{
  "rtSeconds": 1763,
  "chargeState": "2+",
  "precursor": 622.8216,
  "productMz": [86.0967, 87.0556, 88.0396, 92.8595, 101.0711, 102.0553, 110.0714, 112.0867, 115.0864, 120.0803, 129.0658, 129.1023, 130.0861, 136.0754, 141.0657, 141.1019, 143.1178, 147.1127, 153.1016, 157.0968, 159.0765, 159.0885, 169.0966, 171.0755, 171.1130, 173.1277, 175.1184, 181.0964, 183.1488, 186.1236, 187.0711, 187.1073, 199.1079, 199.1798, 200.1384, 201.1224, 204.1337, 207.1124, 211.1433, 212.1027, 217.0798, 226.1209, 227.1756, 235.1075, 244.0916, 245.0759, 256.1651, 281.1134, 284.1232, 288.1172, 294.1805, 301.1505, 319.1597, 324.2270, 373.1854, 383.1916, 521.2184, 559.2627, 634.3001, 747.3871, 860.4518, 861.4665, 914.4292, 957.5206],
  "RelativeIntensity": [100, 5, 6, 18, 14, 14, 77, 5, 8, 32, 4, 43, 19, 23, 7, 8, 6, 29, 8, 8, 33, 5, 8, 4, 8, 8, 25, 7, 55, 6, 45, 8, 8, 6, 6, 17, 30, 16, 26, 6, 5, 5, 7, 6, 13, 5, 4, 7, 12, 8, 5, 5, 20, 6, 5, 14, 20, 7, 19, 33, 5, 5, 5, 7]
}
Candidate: ADTPILLSDDGK
Conf.: 0.99
PTMs: none | Theoretical neutral mass: 1243.6296 Da | Protein: Transcriptional regulator (LMG27198_37220, A0A9W6LTH1) | Precursor neutral mass: 1243.629 Da | Order taken from the database: A1-D2, P4-I5, S8-D9
Explained peaks:
86.0967  imm L/I
88.0396  imm D
129.1023  y(1)-H2O
130.0861  y(1)-NH3
147.1127  y(1)
159.0765  a(2)
186.1236  y(2)-H2O
187.0711  b(2)
187.1073  y(2)-NH3
204.1337  y(2)
288.1172  b(3)
301.1505  y(3)-H2O
319.1597  y(3)
324.2270  int(PIL)
521.2184  y(5)
634.3001  y(6)
747.3871  y(7)
957.5206  y(9)

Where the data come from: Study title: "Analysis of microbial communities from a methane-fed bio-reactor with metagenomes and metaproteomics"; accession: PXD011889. Experimental condition: organism: bioreactor microbial community (Methylocystis, Pseudoxanthomonas, Meiothermus); treatment: methane with selenate as electron acceptor. The digestion used trypsin. Mass spectrometer: Q Exactive Plus. Fragmentation method: HCD.